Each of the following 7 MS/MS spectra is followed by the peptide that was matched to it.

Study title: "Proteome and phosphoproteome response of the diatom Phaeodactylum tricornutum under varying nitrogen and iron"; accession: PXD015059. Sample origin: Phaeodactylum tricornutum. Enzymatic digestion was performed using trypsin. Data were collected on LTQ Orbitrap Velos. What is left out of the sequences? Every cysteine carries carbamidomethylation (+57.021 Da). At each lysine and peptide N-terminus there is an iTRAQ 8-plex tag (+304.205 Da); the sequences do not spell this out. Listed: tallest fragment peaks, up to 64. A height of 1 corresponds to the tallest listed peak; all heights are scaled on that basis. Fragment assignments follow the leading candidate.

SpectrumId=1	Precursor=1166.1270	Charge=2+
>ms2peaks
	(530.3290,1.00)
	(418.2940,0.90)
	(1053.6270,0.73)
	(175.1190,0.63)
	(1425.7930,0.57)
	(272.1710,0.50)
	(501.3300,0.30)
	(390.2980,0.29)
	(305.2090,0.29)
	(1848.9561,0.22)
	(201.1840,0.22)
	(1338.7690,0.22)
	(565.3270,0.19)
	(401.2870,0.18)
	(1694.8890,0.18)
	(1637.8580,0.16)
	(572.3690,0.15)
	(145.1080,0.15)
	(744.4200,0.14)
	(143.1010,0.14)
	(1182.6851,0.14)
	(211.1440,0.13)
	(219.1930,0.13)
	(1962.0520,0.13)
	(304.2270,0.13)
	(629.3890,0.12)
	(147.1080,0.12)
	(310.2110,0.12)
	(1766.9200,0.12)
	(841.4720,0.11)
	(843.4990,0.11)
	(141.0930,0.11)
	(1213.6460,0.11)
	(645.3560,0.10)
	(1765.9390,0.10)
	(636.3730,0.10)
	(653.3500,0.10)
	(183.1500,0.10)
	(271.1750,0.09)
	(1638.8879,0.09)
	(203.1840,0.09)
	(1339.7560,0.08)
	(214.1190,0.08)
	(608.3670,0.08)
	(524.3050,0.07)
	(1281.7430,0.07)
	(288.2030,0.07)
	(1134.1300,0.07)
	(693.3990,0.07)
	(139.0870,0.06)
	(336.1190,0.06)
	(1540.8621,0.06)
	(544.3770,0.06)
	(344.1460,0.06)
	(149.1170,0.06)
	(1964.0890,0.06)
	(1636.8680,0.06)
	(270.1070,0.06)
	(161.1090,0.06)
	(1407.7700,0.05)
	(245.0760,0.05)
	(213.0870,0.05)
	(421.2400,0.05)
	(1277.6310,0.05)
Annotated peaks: 175.1190 is y1 | 288.2030 is y2 | 401.2870 is y3 | 530.3290 is y4 | 645.3560 is y5 | 744.4200 is y6 | 843.4990 is y7 | 1053.6270 is y9 | 1182.6851 is y10 | 1281.7430 is y11 | 1338.7690 is y12 | 1425.7930 is y13 | 1637.8580 is y15 | 1694.8890 is y16 | 1765.9390 is y17 | 418.2940 is b1 | 565.3270 is b2 | 636.3730 is b3 | 693.3990 is b4 | 1277.6310 is b10 | 271.1750 is y2-NH3 | 1407.7700 is y13-H2O | 501.3300 is b2-CH4SO | 572.3690 is b3-CH4SO | 629.3890 is b4-CH4SO | 841.4720 is b6-CH4SO | 390.2980 is a1 | 608.3670 is a3 | 183.1500 is int PL-CO | 211.1440 is int PL | 213.0870 is int PD | 245.0760 is int DE | 270.1070 is int GPD | 310.2110 is int PLV | 344.1460 is int VDE | 524.3050 is int PLVVD | 653.3500 is int PLVVDE
Best candidate: IM(ox)AGPDSGVEPLVVDEILR isolated at M+1
Estimated confidence: 0.99
Not ruled out: none

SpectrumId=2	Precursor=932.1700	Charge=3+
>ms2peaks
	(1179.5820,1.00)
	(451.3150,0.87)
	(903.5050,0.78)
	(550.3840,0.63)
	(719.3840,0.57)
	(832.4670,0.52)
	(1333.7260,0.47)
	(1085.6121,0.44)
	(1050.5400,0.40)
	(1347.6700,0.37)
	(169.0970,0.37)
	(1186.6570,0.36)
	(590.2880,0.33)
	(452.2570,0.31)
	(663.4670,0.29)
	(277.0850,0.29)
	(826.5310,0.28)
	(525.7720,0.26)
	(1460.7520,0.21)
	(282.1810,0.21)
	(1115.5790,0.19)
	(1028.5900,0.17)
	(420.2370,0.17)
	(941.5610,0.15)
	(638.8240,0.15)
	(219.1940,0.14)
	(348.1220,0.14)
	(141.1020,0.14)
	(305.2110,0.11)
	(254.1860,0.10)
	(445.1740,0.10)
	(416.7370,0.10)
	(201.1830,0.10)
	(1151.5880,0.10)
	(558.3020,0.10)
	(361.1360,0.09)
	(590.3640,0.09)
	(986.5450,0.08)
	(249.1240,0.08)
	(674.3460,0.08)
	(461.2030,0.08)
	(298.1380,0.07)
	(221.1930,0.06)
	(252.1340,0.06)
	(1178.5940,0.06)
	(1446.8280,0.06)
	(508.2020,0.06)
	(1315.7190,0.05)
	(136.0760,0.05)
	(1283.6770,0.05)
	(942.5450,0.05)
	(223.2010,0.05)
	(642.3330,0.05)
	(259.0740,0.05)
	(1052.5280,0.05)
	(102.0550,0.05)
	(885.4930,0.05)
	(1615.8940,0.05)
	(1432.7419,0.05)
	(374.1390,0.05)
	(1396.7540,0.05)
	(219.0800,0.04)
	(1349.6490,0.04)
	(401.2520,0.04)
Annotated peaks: 451.3150 is y1 | 550.3840 is y2 | 663.4670 is y3 | 826.5310 is y4 | 941.5610 is y5 | 1028.5900 is y6 | 1085.6121 is y7 | 1186.6570 is y8 | 1333.7260 is y9 | 420.2370 is b1 | 719.3840 is b4 | 832.4670 is b5 | 903.5050 is b6 | 1050.5400 is b7 | 1179.5820 is b8 | 1347.6700 is b10 | 1460.7520 is b11 | 1315.7190 is y9-H2O | 885.4930 is b6-H2O | 986.5450 is b7-CH4SO | 1115.5790 is b8-CH4SO | 1283.6770 is b10-CH4SO | 1396.7540 is b11-CH4SO | 1151.5880 is a8 | 141.1020 is int PA-CO | 169.0970 is int PA | 219.0800 is int AM(ox) | 249.1240 is int FT | 259.0740 is int M(ox)E-H2O | 277.0850 is int M(ox)E | 282.1810 is int PAI | 298.1380 is int EPA | 348.1220 is int AM(ox)E | 361.1360 is int TGSD | 374.1390 is int M(ox)EP | 445.1740 is int AM(ox)EP | 461.2030 is int ELAM(ox) | 102.0550 is E immonium | 136.0760 is Y immonium | 305.2110 is tag ion
Best candidate: DGLELAM(ox)EPAIFTGSDYLVK isolated at M+1
Estimated confidence: 0.99
Not ruled out: none

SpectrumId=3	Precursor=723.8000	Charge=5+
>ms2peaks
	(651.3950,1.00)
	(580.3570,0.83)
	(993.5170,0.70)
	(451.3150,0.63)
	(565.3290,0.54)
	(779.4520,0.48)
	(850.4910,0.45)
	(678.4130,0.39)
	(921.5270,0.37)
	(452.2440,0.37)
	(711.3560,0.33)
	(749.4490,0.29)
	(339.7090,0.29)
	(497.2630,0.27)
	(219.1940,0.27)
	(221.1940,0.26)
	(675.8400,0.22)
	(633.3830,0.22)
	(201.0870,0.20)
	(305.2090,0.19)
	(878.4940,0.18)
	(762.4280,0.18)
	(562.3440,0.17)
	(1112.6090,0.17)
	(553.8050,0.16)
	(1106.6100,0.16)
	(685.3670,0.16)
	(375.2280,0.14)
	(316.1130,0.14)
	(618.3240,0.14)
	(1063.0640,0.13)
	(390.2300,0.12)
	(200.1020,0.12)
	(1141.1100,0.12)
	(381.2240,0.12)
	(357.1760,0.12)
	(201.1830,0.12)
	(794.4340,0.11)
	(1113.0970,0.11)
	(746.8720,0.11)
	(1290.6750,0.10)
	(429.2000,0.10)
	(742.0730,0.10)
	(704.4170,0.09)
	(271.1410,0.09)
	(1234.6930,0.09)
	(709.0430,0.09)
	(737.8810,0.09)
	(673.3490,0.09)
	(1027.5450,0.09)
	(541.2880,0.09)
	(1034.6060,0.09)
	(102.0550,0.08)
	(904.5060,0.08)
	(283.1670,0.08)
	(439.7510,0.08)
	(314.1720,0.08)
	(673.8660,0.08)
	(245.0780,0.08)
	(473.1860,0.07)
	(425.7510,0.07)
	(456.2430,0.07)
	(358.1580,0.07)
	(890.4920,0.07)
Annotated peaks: 451.3150 is y1 | 580.3570 is y2 | 651.3950 is y3 | 779.4520 is y4 | 390.2300 is y4^2+ | 850.4910 is y5 | 425.7510 is y5^2+ | 921.5270 is y6 | 1034.6060 is y7 | 1234.6930 is y9 | 452.2440 is b1 | 565.3290 is b2 | 678.4130 is b3 | 749.4490 is b4 | 878.4940 is b5 | 993.5170 is b6 | 1106.6100 is b7 | 1027.5450 is b13^2+ | 1063.0640 is b14^2+ | 1112.6090 is b15^2+ | 1141.1100 is b16^2+ | 1290.6750 is b19^2+ | 562.3440 is y2-H2O | 633.3830 is y3-H2O | 762.4280 is y4-NH3 | 381.2240 is y4-H2O^2+ | 904.5060 is y6-NH3 | 200.1020 is int AQ | 201.0870 is int AE | 245.0780 is int ED | 271.1410 is int AAQ | 314.1720 is int LAE | 316.1130 is int AED | 357.1760 is int GVAE | 358.1580 is int EDL | 473.1860 is int DLED | 704.4170 is int AAEK | 102.0550 is E immonium | 305.2090 is tag ion
Best candidate: M(ox)ILAEDLEDAAEKAVGVAEIAAQAEK isolated at M+1
Estimated confidence: 0.99
Not ruled out: none

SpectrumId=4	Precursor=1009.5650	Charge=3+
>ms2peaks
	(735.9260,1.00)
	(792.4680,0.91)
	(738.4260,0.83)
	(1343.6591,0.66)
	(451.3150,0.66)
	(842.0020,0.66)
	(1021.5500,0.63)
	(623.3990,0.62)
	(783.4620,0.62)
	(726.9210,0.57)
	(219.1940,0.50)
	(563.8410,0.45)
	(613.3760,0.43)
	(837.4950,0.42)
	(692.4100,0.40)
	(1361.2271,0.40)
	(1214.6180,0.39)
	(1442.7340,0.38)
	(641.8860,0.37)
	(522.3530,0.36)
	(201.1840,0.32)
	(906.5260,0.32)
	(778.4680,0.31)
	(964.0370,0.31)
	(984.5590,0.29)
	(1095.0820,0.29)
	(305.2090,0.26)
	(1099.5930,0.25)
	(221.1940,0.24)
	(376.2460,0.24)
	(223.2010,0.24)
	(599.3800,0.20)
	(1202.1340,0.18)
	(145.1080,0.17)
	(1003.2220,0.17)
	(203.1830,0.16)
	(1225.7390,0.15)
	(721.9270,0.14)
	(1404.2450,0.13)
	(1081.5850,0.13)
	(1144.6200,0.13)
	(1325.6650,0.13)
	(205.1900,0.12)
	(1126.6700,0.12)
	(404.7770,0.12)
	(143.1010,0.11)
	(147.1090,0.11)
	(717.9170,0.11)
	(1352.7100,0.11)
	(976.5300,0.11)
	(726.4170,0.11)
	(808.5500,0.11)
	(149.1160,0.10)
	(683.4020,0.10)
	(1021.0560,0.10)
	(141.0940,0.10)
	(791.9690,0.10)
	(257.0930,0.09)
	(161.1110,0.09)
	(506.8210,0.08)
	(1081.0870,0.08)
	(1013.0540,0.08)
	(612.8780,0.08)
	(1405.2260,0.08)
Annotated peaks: 451.3150 is y1 | 522.3530 is y2 | 623.3990 is y3 | 738.4260 is y4 | 837.4950 is y5 | 984.5590 is y6 | 1099.5930 is y7 | 1214.6180 is y8 | 1343.6591 is y9 | 1442.7340 is y10 | 376.2460 is b1 | 808.5500 is b2 | 404.7770 is b2^2+ | 506.8210 is b4^2+ | 1126.6700 is b5 | 563.8410 is b5^2+ | 1225.7390 is b6 | 613.3760 is b6^2+ | 641.8860 is b7^2+ | 692.4100 is b8^2+ | 735.9260 is b9^2+ | 792.4680 is b10^2+ | 842.0020 is b11^2+ | 906.5260 is b12^2+ | 964.0370 is b13^2+ | 1021.5500 is b14^2+ | 1095.0820 is b15^2+ | 1144.6200 is b16^2+ | 1202.1340 is b17^2+ | 1081.5850 is y7-H2O | 683.4020 is b8-H2O^2+ | 726.9210 is b9-H2O^2+ | 783.4620 is b10-H2O^2+ | 1003.2220 is prec-H2O^3+ | 305.2090 is tag ion
Best candidate: AKGFNVGTSLVEDDFVDTAK isolated at M+1
Estimated confidence: 0.99
Not ruled out: none

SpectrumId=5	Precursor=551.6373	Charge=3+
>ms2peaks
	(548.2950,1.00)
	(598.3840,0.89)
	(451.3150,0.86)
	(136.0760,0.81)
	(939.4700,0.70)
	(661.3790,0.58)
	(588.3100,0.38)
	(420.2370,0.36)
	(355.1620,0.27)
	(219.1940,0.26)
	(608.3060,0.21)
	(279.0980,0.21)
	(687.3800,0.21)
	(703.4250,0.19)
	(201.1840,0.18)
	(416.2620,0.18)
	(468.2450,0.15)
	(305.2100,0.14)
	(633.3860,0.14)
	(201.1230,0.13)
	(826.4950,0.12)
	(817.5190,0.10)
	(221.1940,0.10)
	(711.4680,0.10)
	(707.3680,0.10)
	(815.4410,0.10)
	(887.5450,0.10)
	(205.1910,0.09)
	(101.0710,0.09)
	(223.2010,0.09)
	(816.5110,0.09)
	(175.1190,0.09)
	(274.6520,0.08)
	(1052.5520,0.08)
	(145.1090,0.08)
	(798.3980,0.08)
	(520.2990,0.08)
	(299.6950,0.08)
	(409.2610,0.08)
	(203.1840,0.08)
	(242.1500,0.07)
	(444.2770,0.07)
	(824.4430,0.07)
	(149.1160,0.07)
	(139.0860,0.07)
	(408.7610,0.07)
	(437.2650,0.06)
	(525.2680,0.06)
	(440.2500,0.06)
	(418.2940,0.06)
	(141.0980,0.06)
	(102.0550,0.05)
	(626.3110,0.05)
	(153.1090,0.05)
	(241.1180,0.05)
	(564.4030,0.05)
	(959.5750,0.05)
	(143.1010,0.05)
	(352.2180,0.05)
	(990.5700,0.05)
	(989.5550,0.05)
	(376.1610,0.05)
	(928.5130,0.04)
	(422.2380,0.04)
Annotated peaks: 451.3150 is y1 | 598.3840 is y2 | 299.6950 is y2^2+ | 826.4950 is y4 | 420.2370 is b1 | 548.2950 is b2 | 939.4700 is b5 | 608.3060 is y7-NH3^2+ | 520.2990 is a2 | 279.0980 is int YD | 101.0710 is Q immonium | 136.0760 is Y immonium | 305.2100 is tag ion
Best candidate: DQYDLDFK isolated at M+1
Estimated confidence: 0.98
Not ruled out: none

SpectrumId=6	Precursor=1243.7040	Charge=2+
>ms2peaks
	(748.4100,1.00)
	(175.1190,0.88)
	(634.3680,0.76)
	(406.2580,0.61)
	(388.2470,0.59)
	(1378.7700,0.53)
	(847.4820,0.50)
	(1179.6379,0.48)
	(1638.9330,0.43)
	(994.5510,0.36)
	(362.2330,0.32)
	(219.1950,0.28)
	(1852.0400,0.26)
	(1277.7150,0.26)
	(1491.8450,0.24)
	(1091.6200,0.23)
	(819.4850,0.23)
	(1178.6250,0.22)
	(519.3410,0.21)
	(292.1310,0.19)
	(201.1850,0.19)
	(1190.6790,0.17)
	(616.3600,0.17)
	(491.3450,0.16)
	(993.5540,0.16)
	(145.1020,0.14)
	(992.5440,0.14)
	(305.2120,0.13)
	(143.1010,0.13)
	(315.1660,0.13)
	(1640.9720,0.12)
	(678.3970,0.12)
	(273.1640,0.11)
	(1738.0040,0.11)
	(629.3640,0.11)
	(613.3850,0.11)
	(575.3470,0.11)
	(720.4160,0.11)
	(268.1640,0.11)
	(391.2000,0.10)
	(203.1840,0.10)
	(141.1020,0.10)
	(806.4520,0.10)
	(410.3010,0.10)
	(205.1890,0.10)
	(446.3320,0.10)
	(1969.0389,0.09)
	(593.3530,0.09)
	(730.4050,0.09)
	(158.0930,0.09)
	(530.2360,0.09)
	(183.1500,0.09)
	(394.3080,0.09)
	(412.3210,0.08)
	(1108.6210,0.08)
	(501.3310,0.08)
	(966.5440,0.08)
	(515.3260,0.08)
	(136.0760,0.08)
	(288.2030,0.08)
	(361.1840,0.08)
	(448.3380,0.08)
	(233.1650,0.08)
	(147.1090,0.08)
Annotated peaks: 175.1190 is y1 | 288.2030 is y2 | 515.3260 is y4 | 678.3970 is y5 | 806.4520 is y6 | 992.5440 is y8 | 1091.6200 is y9 | 1190.6790 is y10 | 1277.7150 is y11 | 1378.7700 is y12 | 1491.8450 is y13 | 1638.9330 is y14 | 1738.0040 is y15 | 1852.0400 is y16 | 406.2580 is b1 | 519.3410 is b2 | 634.3680 is b3 | 748.4100 is b4 | 847.4820 is b5 | 994.5510 is b6 | 158.0930 is y1-NH3 | 501.3310 is b2-H2O | 616.3600 is b3-H2O | 730.4050 is b4-H2O | 491.3450 is a2 | 720.4160 is a4 | 819.4850 is a5 | 292.1310 is int QY | 315.1660 is int SVQ | 361.1840 is int NVF | 391.2000 is int VQY | 136.0760 is Y immonium | 305.2120 is tag ion | 993.5540 is y8 M+1
Best candidate: TLDNVFITSVVSVQYQVLR isolated at M+1
Estimated confidence: 0.99
Not ruled out: none

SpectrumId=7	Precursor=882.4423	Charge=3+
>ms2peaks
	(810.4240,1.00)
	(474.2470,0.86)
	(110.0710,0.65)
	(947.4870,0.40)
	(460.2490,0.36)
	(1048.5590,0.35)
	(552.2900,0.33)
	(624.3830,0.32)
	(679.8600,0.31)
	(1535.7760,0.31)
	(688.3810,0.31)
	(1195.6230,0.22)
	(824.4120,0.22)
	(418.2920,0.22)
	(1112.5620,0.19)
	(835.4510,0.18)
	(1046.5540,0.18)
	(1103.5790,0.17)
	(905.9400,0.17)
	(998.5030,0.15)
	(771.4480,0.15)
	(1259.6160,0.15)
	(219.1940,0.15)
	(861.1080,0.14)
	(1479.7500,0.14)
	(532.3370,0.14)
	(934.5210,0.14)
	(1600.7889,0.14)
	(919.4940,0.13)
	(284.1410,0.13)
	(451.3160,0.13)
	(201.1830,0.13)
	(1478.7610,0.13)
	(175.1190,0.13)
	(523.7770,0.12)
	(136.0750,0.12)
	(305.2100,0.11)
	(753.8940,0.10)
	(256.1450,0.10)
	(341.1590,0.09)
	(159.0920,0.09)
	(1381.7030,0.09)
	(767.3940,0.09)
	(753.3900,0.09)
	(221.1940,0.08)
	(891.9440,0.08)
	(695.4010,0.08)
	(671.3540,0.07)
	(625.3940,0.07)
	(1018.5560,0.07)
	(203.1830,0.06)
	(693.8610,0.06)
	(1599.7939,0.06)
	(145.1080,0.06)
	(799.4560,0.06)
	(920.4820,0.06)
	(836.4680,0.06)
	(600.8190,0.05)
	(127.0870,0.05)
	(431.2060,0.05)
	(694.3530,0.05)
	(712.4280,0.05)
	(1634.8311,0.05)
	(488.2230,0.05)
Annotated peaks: 175.1190 is y1 | 688.3810 is y6 | 835.4510 is y7 | 998.5030 is y8 | 1112.5620 is y9 | 1259.6160 is y10 | 1599.7939 is y13 | 418.2920 is b1 | 532.3370 is b2 | 695.4010 is b3 | 810.4240 is b4 | 947.4870 is b5 | 474.2470 is b5^2+ | 1046.5540 is b6 | 523.7770 is b6^2+ | 1103.5790 is b7 | 552.2900 is b7^2+ | 600.8190 is b8^2+ | 693.8610 is b9^2+ | 767.3940 is b10^2+ | 824.4120 is b11^2+ | 905.9400 is b12^2+ | 624.3830 is y6-CH4SO | 671.3540 is y6-NH3 | 771.4480 is y7-CH4SO | 1048.5590 is y9-CH4SO | 1195.6230 is y10-CH4SO | 1381.7030 is y11-CH4SO | 1478.7610 is y12-CH4SO | 1535.7760 is y13-CH4SO | 919.4940 is a5 | 1018.5560 is a6 | 861.1080 is prec-CH4SO^3+ | 256.1450 is int PW-CO | 284.1410 is int PW | 341.1590 is int GPW | 431.2060 is int PWF | 110.0710 is H immonium | 136.0750 is Y immonium | 159.0920 is W immonium | 305.2100 is tag ion
Best candidate: LNYDHVGPWFNYFPM(ox)LGVR
Estimated confidence: 0.90
Not ruled out: LNYDHVGPWFNYFP(ox)MLGVR 0.05